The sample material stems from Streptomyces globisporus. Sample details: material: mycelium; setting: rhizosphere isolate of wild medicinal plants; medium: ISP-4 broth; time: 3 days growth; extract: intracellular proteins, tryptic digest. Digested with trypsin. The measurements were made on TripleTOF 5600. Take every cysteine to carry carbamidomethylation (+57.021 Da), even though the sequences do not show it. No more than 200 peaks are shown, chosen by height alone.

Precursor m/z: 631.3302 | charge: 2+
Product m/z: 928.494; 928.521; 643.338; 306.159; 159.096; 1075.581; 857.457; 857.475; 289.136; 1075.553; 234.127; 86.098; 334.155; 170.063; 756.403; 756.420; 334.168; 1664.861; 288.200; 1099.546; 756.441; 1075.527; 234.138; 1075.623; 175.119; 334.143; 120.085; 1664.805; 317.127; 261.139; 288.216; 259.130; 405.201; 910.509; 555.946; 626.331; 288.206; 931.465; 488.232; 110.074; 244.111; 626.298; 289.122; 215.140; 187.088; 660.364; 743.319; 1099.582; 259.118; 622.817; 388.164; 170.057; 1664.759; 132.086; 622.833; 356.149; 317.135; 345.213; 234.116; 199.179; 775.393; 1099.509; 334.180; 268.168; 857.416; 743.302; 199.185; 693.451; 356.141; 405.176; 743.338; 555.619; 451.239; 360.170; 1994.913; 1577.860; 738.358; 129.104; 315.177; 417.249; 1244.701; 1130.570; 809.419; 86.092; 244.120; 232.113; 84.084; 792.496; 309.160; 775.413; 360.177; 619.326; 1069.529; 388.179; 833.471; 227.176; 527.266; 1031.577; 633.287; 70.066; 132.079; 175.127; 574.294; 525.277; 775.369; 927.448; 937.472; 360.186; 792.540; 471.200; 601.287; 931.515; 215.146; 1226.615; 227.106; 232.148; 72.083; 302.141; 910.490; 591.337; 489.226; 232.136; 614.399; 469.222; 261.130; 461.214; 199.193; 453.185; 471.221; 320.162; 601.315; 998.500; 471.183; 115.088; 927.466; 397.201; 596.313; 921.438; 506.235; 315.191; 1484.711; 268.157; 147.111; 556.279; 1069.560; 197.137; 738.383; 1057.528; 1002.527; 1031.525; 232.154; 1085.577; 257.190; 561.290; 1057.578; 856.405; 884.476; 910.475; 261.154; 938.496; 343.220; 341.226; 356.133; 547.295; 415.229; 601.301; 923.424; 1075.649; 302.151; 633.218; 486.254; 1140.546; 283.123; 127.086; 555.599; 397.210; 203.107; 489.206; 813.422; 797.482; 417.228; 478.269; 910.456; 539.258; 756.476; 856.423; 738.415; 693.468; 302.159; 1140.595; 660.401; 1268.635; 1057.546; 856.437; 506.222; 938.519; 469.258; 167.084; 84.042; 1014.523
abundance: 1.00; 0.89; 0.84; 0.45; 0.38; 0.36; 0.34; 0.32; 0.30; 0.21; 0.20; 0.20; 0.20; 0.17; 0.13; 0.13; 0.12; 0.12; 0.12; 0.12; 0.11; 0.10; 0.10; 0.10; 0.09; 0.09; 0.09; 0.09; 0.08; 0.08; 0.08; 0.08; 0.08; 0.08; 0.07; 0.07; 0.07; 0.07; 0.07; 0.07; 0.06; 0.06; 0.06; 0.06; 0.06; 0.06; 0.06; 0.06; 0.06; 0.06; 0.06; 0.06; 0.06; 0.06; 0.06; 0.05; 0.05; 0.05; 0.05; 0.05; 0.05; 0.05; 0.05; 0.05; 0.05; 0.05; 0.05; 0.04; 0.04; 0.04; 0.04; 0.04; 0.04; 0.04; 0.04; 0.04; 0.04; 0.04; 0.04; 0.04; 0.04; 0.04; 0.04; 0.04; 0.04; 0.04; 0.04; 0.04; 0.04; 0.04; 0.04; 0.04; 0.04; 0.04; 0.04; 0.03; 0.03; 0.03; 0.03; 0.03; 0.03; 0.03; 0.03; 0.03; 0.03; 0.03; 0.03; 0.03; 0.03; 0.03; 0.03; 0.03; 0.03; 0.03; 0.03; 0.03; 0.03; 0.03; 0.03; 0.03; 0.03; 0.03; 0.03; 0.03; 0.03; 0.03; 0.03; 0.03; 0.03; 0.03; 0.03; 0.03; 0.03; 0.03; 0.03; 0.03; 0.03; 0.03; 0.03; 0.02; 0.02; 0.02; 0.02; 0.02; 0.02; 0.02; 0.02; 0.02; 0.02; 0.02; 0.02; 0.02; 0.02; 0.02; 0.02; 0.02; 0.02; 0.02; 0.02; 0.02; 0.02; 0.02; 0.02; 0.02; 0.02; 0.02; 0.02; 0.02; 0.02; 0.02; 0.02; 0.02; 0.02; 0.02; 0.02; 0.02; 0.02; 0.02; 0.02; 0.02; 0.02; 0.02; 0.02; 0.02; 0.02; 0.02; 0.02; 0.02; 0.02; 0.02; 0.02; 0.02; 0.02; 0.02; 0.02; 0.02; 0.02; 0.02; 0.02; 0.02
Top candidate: WFATLPEELR
Reliability: confident
Error: -3.5 ppm; Matched intensity: 31%; Cleavages seen: 8 of 9; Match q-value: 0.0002; Protein's organism: Streptomyces globisporus; Observed mass: 1260.646 Da
Fragment annotation: 928.521 y8 | 643.338 y5 | 306.159 a2 | 1075.581 y9 | 857.475 y7 | 86.098 imm(L/I) | 334.155 b2 | 756.420 y6 | 175.119 y1 | 405.201 b3 | 910.509 y8-H2O | 288.206 y2 | 488.232 b4-H2O | 622.817 precursor-NH3(2+) | 356.149 int PEE | 417.249 y3 | 619.326 b5 | 1069.529 b9-H2O | 70.066 imm(P) | 320.162 int FAT | 601.315 b5-H2O | 506.235 b4 | 1057.578 y9-H2O | 302.151 int FAT-H2O | 738.415 y6-H2O